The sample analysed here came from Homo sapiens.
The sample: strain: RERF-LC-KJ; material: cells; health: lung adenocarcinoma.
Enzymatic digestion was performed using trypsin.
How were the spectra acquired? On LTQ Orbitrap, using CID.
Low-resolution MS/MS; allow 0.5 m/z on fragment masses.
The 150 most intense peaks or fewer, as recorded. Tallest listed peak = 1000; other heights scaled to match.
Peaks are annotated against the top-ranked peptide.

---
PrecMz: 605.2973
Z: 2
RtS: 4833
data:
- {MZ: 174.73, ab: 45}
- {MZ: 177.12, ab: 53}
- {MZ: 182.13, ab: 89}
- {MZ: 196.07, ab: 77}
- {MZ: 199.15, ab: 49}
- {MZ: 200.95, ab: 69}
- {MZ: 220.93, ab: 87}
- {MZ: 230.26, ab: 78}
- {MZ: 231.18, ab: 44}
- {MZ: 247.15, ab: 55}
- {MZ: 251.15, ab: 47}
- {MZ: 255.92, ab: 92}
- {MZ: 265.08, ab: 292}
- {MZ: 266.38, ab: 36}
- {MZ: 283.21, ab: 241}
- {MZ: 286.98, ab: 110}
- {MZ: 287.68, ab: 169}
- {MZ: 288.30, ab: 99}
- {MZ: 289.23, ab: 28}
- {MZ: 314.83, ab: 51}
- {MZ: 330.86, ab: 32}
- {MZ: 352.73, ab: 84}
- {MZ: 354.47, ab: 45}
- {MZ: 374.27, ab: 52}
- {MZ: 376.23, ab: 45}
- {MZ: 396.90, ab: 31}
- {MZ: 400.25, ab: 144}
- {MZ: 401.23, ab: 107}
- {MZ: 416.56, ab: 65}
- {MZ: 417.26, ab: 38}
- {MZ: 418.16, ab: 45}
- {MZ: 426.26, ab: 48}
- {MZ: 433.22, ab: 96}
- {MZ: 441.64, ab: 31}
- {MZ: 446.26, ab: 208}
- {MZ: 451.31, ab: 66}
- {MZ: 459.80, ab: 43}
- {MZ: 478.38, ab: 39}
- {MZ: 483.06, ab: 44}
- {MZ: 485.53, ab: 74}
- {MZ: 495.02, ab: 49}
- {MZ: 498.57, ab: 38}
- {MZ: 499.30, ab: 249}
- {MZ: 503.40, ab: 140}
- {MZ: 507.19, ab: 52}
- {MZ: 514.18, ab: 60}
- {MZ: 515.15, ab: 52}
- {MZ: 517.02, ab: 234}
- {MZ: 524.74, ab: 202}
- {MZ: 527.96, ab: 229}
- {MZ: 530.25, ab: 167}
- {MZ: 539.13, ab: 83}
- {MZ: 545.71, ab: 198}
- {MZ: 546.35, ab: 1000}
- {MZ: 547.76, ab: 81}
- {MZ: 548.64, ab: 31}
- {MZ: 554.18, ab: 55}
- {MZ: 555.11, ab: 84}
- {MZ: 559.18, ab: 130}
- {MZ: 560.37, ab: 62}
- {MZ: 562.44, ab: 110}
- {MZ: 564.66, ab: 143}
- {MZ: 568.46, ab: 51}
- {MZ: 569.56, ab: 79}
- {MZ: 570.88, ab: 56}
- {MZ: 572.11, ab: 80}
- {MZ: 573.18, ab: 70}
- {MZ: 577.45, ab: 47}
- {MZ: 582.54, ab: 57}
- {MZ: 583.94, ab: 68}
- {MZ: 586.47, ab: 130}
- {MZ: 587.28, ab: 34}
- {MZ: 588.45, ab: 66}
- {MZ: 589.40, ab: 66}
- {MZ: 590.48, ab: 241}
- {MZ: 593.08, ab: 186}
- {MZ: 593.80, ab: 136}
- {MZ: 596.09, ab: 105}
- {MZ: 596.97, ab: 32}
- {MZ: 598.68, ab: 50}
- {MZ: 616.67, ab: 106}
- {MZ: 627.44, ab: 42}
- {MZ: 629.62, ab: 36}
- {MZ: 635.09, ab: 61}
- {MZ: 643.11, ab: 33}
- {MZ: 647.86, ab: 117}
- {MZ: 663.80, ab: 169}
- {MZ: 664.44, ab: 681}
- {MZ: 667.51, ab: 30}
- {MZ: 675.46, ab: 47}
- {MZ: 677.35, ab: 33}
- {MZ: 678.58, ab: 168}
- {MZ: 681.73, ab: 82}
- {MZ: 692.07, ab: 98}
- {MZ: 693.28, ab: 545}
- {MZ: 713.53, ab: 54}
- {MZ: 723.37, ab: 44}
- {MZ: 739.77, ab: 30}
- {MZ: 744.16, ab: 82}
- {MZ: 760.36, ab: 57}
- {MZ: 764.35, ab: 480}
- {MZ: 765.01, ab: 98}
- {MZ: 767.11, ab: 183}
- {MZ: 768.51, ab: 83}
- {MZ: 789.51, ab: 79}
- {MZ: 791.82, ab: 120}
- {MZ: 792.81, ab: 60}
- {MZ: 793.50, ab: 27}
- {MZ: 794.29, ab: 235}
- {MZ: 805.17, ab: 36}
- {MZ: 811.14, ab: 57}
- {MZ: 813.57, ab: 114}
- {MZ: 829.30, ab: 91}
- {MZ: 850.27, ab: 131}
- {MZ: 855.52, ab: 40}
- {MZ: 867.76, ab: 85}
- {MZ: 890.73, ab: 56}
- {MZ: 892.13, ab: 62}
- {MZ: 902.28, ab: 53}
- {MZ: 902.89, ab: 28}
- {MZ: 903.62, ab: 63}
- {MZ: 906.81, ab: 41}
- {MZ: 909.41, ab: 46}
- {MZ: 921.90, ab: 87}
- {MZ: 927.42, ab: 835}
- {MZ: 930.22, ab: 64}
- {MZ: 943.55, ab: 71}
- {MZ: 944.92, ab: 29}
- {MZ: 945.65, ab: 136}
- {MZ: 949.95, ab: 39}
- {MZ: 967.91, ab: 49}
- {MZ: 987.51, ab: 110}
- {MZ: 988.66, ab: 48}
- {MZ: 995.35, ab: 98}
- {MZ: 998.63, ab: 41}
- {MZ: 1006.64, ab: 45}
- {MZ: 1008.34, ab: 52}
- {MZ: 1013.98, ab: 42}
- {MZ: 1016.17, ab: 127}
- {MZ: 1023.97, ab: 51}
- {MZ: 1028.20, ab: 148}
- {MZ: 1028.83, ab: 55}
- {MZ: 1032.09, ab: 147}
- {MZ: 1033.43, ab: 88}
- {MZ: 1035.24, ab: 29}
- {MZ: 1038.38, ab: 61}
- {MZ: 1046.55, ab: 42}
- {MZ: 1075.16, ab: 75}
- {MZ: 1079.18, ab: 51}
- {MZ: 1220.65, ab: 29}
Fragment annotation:
182.13  y1 +Y
283.21  y2 +T
446.26  y3 +Y
517.02  y4 +A
664.44  y5 +F
850.27  y7 +GE
247.15  b2 +VF
417.26  b4 +IG
546.35  b5 +E
693.28  b6 +F
764.35  b7 +A
927.42  b8 +Y
265.08  y2-H2O
909.41  b8-H2O
Proposed sequence: VFIGEFAYTY
Estimated confidence: 0.99
Close rivals: -
Chemical formula: C61H80N10O16
Calculated monoisotopic mass: 1208.5754 Da
Precursor error: +3.9 ppm
Explained intensity: 31%
Backbone bonds with an ion: 8 of 9
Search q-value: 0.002
From protein: NAD(P)H dehydrogenase [quinone] 1 (NQO1, P15559)
Measured neutral mass: 1208.580 Da
Termini: one end was not made by the enzyme